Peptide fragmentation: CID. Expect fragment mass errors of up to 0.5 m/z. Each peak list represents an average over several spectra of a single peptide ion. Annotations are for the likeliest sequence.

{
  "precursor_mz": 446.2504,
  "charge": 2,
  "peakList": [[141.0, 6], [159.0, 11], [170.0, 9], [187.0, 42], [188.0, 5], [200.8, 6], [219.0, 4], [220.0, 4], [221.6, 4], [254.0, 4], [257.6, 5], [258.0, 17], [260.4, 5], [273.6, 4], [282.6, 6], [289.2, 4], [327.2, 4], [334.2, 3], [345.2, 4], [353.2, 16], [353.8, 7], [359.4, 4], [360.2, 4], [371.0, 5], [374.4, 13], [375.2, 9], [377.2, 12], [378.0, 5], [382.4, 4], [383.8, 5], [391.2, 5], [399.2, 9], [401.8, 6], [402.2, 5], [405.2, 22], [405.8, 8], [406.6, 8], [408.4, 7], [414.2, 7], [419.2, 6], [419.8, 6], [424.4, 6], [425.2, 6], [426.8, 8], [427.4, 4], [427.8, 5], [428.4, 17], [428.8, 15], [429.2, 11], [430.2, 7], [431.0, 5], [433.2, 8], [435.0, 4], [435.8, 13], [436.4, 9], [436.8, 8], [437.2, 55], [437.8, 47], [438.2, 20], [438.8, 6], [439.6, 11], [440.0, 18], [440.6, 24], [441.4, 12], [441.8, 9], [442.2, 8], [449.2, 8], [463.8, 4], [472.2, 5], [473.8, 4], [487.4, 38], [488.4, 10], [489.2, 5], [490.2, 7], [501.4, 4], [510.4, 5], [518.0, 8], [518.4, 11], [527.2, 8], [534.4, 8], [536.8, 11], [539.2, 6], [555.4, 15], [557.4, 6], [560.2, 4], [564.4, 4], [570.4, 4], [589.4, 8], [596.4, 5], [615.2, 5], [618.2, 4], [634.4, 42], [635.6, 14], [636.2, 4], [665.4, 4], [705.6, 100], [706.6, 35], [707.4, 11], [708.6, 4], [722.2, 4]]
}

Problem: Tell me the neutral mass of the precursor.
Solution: Subtract 1.00728 from the m/z and multiply the result by 2: 890.486 Da.

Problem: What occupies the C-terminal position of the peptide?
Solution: Residue: lysine (K).

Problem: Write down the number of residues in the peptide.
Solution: It has 8 residues.

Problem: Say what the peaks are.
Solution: 374.4 (y3), 487.4 (y4), 634.4 (y5), 705.6 (y6), 187.0 (b2), 258.0 (b3), 405.2 (b4), 518.4 (b5), 159.0 (a2), 437.2 (prec-H2O^2+), 488.4 (y4 isotope), 635.6 (y5 isotope), 706.6 (y6 isotope)

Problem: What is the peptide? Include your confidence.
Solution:
  GEAFINLK (fairly confident, 95%)

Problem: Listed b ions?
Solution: b2, b3, b4 and b5.